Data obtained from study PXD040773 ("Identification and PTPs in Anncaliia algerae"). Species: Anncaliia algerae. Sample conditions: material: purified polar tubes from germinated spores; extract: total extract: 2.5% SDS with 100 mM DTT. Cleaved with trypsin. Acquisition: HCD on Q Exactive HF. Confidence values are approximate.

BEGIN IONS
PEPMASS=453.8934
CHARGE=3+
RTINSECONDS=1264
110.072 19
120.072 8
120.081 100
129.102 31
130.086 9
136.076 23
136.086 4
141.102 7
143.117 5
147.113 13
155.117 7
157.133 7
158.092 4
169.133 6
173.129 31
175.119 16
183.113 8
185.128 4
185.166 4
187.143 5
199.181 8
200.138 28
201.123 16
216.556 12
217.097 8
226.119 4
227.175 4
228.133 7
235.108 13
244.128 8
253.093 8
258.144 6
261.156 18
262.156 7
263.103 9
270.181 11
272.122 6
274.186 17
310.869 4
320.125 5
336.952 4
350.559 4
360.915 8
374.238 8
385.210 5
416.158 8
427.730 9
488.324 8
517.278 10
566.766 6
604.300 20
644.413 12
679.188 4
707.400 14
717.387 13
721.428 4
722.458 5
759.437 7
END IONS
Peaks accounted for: 175.119 = y(1) | 274.186 = y(2) | 517.278 = y(4) | 604.300 = y(5) | 717.387 = y(6) | 427.730 = y(7) 2+ | 566.766 = y(9) 2+ | 228.133 = b(2) | 158.092 = y(1)-NH3 | 200.138 = a(2) | 416.158 = internal YDH | 110.072 = Imm-H | 136.076 = Imm-Y
Ranking: {"NIYDHLSNEVR": "confident, 99%"}
Bond coverage: 7 of 10
From protein: ethanolamine-phosphate cytidylyltransferase (H312_03521, A0A059EW26)
Position in protein: 243-253
Stretches of unproven order: N1-I2, Y3-D4, N8-E9